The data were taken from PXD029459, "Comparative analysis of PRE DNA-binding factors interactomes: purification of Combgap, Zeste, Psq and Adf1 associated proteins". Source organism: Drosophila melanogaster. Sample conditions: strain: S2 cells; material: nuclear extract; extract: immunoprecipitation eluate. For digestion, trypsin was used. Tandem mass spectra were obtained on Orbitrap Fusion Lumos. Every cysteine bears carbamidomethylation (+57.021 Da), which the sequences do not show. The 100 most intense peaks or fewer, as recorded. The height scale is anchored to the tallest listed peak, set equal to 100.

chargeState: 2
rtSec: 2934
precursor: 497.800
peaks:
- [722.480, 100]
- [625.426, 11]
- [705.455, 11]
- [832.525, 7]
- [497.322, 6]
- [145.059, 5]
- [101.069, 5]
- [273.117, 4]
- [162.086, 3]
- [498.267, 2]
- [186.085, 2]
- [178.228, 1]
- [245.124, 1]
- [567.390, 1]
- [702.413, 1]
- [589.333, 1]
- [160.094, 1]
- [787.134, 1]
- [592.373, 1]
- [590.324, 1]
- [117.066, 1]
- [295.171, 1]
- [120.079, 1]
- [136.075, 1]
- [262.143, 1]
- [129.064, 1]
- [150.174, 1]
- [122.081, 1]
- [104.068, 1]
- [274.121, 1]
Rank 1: GSQPAPILLV
Assignment confidence: 55%
Fragment annotation:
625.43 y(6)
722.48 y(7) +P
145.06 b(2) +GS
273.12 b(3) +Q
117.07 a(2)
245.12 a(3)
101.07 immonium Q
274.12 b(3) iso1